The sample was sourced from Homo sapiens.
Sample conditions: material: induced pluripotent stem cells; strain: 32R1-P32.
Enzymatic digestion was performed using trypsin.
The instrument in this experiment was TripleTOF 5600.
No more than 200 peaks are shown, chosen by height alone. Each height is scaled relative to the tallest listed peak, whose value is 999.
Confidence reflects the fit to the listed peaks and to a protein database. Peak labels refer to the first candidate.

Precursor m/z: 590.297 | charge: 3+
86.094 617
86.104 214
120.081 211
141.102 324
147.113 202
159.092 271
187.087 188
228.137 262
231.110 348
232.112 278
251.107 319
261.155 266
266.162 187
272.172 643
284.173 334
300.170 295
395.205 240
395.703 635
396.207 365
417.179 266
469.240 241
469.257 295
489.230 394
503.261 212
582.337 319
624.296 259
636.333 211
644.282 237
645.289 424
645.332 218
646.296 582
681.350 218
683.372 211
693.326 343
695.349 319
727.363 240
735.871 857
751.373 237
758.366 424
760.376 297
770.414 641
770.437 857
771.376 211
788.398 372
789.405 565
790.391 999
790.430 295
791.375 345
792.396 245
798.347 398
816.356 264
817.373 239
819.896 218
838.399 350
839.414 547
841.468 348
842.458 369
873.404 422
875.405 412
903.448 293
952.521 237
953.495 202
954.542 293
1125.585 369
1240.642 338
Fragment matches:
immonium L/I: 86.094
y1: 147.113
immonium W: 159.092
y2-H2O: 266.162
a2: 272.172
y2: 284.173
b2: 300.170
y3-NH3: 395.205
internal WTE: 417.179
y4: 469.257
y5: 582.337
y6: 683.372
y7: 770.414
b7-NH3: 798.347
y15-NH3 2+: 819.896
y8: 841.468
y9: 954.542
y11: 1125.585
Sequence: IWTENGNLASTLGQHK
How sure: strong
PTMs: none; Chemical formula: C77H121N23O25; Calculated monoisotopic mass: 1767.8904 Da; Share of listed intensity explained: 27%; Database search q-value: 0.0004; From protein: F-box-like/WD repeat-containing protein TBL1Y (TBL1Y, Q9BQ87); Location: 261-276; Observed mass: 1767.869 Da; Residues the ladder does not order: I1-W2, T3-N5, G6-N7, G13-Q14